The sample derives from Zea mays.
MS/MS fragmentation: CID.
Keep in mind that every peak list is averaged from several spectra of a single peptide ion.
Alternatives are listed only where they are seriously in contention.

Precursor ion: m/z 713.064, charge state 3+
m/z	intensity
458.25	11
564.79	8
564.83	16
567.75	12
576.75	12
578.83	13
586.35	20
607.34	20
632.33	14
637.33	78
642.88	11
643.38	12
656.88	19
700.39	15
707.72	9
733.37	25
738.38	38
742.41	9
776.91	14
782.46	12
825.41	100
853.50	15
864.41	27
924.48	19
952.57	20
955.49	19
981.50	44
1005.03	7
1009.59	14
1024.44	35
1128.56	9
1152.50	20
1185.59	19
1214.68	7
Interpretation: KVTEKPVAVGFGVSTPEHVR (prob. 0.99)
Modified residues: none | Chemical formula: C96H157N27O28 | Theoretical neutral mass: 2136.1691 Da
Peak annotations: 458.25 = b4, 564.79 = y10++, 578.83 = b11++, 586.35 = b5, 607.34 = b12++, 637.33 = y5, 656.88 = b13++, 700.39 = b14++, 738.38 = y6, 742.41 = b15-NH3++, 782.46 = b7, 825.41 = y7, 853.50 = b8, 924.48 = y8, 952.57 = b9, 955.49 = y18++, 981.50 = y9, 1005.03 = y19++, 1009.59 = b10, 1128.56 = y10, 1185.59 = y11